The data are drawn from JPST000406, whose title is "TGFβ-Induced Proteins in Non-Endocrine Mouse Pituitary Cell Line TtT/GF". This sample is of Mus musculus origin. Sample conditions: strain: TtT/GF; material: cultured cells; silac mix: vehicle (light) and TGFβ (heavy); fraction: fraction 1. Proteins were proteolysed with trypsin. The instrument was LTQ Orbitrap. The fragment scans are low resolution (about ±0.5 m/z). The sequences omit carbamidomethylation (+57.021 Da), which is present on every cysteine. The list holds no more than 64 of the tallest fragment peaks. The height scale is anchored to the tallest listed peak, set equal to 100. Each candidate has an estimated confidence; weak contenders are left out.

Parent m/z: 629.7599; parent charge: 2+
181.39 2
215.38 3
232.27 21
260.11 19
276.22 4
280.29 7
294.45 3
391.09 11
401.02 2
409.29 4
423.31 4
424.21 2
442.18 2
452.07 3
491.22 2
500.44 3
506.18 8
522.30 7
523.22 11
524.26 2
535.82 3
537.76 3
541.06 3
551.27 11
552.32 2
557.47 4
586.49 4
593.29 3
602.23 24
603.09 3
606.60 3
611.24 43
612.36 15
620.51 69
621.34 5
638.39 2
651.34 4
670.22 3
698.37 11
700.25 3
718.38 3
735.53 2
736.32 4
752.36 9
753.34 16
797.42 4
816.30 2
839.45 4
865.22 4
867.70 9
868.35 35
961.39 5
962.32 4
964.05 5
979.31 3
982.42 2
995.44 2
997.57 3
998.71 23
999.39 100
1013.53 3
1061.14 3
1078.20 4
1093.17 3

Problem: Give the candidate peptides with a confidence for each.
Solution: CVMDDDNEVR(+6.02)
P(correct): 99%

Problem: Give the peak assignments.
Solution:
232.27 → a2
260.11 → b2
280.29 → y2
391.09 → b3
409.29 → y3
506.18 → b4
523.22 → y4
524.26 → y4 iso1
620.51 → parent-H2O(2+)
638.39 → y5
753.34 → y6
868.35 → y7
961.39 → b8-H2O
979.31 → b8
982.42 → y8-NH3
999.39 → y8